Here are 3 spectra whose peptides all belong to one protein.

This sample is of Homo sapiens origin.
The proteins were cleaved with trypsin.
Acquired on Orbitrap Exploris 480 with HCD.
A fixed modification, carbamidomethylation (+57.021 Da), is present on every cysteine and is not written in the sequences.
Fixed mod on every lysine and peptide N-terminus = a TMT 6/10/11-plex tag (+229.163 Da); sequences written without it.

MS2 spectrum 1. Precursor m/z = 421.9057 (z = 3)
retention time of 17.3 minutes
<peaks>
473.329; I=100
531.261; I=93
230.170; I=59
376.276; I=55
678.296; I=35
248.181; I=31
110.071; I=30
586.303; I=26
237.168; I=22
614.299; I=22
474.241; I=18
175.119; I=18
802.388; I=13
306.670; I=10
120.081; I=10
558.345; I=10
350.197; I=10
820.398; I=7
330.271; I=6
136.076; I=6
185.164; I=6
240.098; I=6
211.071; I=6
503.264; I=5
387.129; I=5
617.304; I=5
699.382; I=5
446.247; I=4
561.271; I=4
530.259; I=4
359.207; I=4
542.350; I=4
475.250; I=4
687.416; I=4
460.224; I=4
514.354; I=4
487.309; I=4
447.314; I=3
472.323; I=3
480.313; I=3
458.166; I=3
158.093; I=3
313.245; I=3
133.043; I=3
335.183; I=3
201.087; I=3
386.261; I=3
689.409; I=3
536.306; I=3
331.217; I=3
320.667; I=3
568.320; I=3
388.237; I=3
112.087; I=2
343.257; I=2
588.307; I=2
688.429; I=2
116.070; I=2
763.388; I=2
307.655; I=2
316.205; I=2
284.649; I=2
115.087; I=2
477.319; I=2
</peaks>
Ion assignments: [(376.276, "y1"), (473.329, "y2"), (237.168, "y2^2"), (474.241, "b2"), (531.261, "b3"), (678.296, "b4"), (614.299, "b4-CH4SO"), (331.217, "a1"), (446.247, "a2"), (503.264, "a3"), (230.170, "intact tag")]
Ranking:
#1 EDGM(+15.99)LPK (99%)

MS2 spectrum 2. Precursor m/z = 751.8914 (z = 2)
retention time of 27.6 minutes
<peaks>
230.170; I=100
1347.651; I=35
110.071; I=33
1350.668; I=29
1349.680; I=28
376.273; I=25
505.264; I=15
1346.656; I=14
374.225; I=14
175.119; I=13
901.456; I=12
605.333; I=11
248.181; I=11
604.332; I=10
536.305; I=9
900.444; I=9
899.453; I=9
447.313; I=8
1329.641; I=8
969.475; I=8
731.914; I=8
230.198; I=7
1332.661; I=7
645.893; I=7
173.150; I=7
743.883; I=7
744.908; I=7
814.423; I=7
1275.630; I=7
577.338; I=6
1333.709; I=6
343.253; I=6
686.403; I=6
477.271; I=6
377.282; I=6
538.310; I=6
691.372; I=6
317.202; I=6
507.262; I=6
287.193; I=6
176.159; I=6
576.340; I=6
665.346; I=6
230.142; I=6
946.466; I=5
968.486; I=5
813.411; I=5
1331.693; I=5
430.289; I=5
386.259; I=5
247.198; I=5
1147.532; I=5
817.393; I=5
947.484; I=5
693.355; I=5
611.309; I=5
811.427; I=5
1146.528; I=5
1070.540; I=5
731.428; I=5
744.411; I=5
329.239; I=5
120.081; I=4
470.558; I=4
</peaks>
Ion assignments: [(376.273, "y1"), (536.305, "y2"), (665.346, "y3"), (899.453, "y5"), (287.193, "b1"), (374.225, "b2"), (505.264, "b3"), (604.332, "b4"), (691.372, "b5"), (477.271, "a3"), (576.340, "a4"), (120.081, "F immonium"), (230.170, "intact tag")]
Ranking:
#1 GSMVSFECK (99%)

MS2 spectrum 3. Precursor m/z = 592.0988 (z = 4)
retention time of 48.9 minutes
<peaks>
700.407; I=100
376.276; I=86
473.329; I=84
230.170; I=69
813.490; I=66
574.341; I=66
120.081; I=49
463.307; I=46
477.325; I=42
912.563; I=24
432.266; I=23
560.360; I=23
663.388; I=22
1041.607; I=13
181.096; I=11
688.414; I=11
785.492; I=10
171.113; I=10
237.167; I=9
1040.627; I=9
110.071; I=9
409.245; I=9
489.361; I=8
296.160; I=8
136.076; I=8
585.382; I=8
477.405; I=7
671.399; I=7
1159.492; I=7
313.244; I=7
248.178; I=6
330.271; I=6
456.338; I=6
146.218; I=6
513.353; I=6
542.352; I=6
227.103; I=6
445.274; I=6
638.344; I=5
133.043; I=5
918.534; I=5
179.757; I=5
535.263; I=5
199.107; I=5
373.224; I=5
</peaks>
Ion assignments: [(376.276, "y1"), (473.329, "y2"), (237.167, "y2^2"), (560.360, "y3"), (688.414, "y4"), (663.388, "y10^2"), (456.338, "b2"), (585.382, "b3"), (700.407, "b4"), (813.490, "b5"), (912.563, "b6"), (1040.627, "b7"), (542.352, "y3-H2O"), (671.399, "y4-NH3"), (785.492, "a5"), (171.113, "internal PT-CO"), (181.096, "internal PT-H2O"), (199.107, "internal PT"), (296.160, "internal PPT"), (409.245, "internal PPTI"), (230.170, "intact tag")]
Ranking:
#1 LLEDLVQPPTITQQSPK (99%)

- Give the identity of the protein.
  Neuronal cell adhesion molecule (NRCAM, Q92823).

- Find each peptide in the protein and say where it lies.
  LLEDLVQPPTITQQSPK (38-54), EDGMLPK (307-313), GSMVSFECK (560-568).

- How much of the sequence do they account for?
  The peptides include 33 of the 1304 residues of the protein (3%).